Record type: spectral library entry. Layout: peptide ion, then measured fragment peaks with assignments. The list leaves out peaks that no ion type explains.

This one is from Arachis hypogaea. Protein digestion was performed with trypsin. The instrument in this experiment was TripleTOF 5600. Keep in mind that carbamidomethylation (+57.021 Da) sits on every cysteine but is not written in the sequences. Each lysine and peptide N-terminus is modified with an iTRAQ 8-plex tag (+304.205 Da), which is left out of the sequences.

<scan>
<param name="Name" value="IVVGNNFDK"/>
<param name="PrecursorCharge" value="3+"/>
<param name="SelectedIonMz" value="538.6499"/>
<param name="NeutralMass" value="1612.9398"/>
<peak_mz>305.212 390.300 418.296 451.316 489.364 517.362 548.334 549.302 566.335 616.423 673.451 713.416 787.490 901.546</peak_mz>
<i>308 167 999 566 92 305 66 67 306 92 64 64 100 143</i>
<label>"whole tag" "a(1)" "b(1)" "y(1)" "a(2)" "b(2)" "y(2)-H2O" "y(7)++" "y(2)" "b(3)" "b(4)" "y(3)" "b(5)" "b(6)"</label>
</scan>
Certainty: 99%

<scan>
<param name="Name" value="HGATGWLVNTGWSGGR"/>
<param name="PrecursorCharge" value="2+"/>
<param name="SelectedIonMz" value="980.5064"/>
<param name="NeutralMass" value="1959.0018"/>
<peak_mz>110.071 345.154 376.189 414.272 442.264 499.288 542.325 570.333 602.274 619.293 671.391 702.328 710.378 728.403 914.495 933.466 971.507 972.010 1046.526 1341.723 1373.660 1461.737</peak_mz>
<i>236 267 167 442 999 513 143 307 167 236 279 279 135 168 238 628 206 375 338 167 135 212</i>
<label>"Imm-H" "int(TGW)" "y(4)" "a(1)" "b(1)" "b(2)" "a(3)" "b(3)" "y(6)-NH3" "y(6)" "b(4)" "y(7)-H2O" "b(5)-H2O" "b(5)" "b(6)" "y(9)" "parent-H2O++" "parent-NH3++" "y(10)" "b(10)" "y(13)-NH3" "y(14)"</label>
</scan>
Certainty: 99%

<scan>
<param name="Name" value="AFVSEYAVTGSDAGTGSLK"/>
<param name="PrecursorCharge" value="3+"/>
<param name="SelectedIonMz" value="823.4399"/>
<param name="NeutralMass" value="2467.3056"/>
<peak_mz>136.076 159.076 187.071 199.072 201.123 217.082 228.098 235.109 242.076 246.110 260.089 272.162 331.126 361.135 376.248 451.317 495.322 523.316 564.399 594.394 622.383 651.438 690.442 691.409 691.418 708.448 709.421 809.498 820.451 838.457 848.509 866.534 937.574 973.513 1001.524 1052.589 1054.561 1072.563 1139.608 1171.627 1196.637 1254.672 1272.672 1297.706</peak_mz>
<i>526 148 29 38 37 56 41 43 44 53 32 29 40 117 521 446 121 595 164 102 482 135 57 60 46 399 152 138 104 999 43 190 107 34 82 49 29 805 35 196 76 28 60 33</i>
<label>"Imm-Y" "int(TG)" "int(DA)" "int(SE-H2O)" "int(VT)" "int(SE)" "int(TGS-H2O)" "int(YA)" "int(GSD-H2O)" "int(TGS)" "int(GSD)" "int(AVT)" "int(GSDA)" "int(TGSD)" "b(1)" "y(1)" "a(2)" "b(2)" "y(2)" "a(3)" "b(3)" "y(3)" "y(4)-H2O" "b(4)-H2O" "y(4)-NH3" "y(4)" "b(4)" "y(5)" "b(5)-H2O" "b(5)" "y(6)-H2O" "y(6)" "y(7)" "y(17)++" "b(6)" "y(8)" "b(7)-H2O" "b(7)" "y(9)" "b(8)" "y(10)" "b(9)-H2O" "b(9)" "y(11)"</label>
</scan>
Certainty: 99%

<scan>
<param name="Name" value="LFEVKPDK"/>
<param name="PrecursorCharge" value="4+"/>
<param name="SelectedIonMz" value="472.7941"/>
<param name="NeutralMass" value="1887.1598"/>
<peak_mz>102.054 185.091 213.085 249.123 277.119 305.211 390.301 418.295 451.316 537.365 548.342 565.362 566.350 645.387 662.411 663.398 666.422 694.405 793.482 1095.712 1194.748 1197.779 1225.769</peak_mz>
<i>47 60 55 79 132 405 130 999 401 134 41 234 409 16 28 502 53 671 34 34 14 21 123</i>
<label>"Imm-E" "int(PD-CO)" "int(PD)" "int(FE-CO)" "int(FE)" "whole tag" "a(1)" "b(1)" "y(1)" "a(2)" "y(4)++" "b(2)" "y(2)" "y(3)-H2O" "y(6)++" "y(3)" "a(3)" "b(3)" "b(4)" "y(4)" "y(5)" "a(5)" "b(5)"</label>
</scan>
Certainty: 99%